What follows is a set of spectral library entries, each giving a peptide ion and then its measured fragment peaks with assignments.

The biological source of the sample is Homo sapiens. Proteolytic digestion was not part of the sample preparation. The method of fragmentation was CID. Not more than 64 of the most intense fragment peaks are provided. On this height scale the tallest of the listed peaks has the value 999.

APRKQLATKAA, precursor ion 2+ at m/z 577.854
497.811 <999> b(9)^2 | 533.330 <846> b(10)^2 | 524.325 <673> b(10)-H2O^2 | 765.473 <242> b(7) | 488.806 <207> b(9)-H2O^2 | 555.275 <158> | 355.069 <143> | 848.510 <136> b(8)-H2O
866.522 <109> b(8) | 694.437 <75> b(6) | 433.763 <66> b(8)^2 | 542.335 <64> y(10)^2 | 424.758 <61> b(8)-H2O^2 | 515.818 <57> | 230.150 <55> int TK | 559.843 <52>
836.510 <46> | 515.319 <42> | 545.260 <37> | 937.557 <37> | 289.187 <34> y(3) | 533.283 <31> | 519.333 <30> | 453.292 <28> b(4)
390.234 <27> y(4) | 178.249 <26> | 830.506 <26> y(8) | 525.319 <25> | 879.368 <25> | 822.499 <24> | 475.798 <24> | 493.806 <24> y(9)^2
239.094 <24> | 489.799 <23> | 555.840 <23> | 511.318 <22> | 383.240 <21> b(7)^2 | 502.311 <21> | 737.478 <21> a(7) | 562.242 <20>
581.351 <20> b(5) | 562.776 <19> | 480.295 <19> | 595.827 <19> | 275.207 <19> | 919.548 <18> | 546.836 <17> | 469.282 <17>
461.271 <17> y(5) | 283.176 <15> | 419.766 <15> | 325.198 <15> b(3) | 449.286 <15> | 307.187 <14> b(3)-H2O | 666.442 <14> a(6) | 299.061 <14>
415.037 <14> | 212.139 <14> int TK-H2O | 662.400 <14> | 479.799 <14> | 809.363 <13> | 221.084 <12> | 398.244 <11> | 447.790 <11>
Certainty: very high

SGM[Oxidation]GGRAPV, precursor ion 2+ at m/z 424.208
556.320 <999> y(6) | 352.181 <919> y(7)^2 | 633.278 <354> b(7) | 392.209 <317> precursor-CH4SO^2 | 383.204 <261> | 324.217 <233> | 215.139 <228> y(2) | 340.024 <175>
365.668 <158> b(8)^2 | 562.240 <151> b(6) | 499.298 <150> y(5) | 292.096 <127> b(3) | 401.205 <113> | 286.176 <111> y(3) | 302.196 <100> | 368.018 <92>
380.693 <91> y(8)^2 | 320.183 <91> y(7)-CH4SO^2 | 278.023 <80> | 151.133 <75> | 349.117 <74> b(4) | 178.245 <72> | 333.669 <59> | 274.086 <58> b(3)-H2O
406.197 <48> | 149.023 <47> | 537.279 <39> | 356.663 <34> b(8)-H2O^2 | 296.034 <34> | 375.207 <33> | 531.982 <32> | 442.277 <32> y(4)
343.668 <31> y(7)-NH3^2 | 703.357 <31> y(7) | 158.964 <30> | 532.316 <28> | 442.738 <26> | 343.177 <26> | 397.188 <25> | 374.849 <23>
322.013 <23> | 359.691 <22> | 202.107 <21> | 400.826 <20> | 391.714 <20> | 368.695 <20> | 284.185 <20> | 396.853 <20>
442.910 <19> | 396.271 <19> | 379.684 <18> | 383.663 <18> | 409.547 <18> | 374.698 <18> | 535.285 <18> | 393.227 <17>
184.169 <17> | 169.097 <17> int AP | 351.669 <17> | 406.140 <16> b(5) | 331.173 <16> | 665.336 <16> | 419.889 <16> | 398.182 <16>
Certainty: very high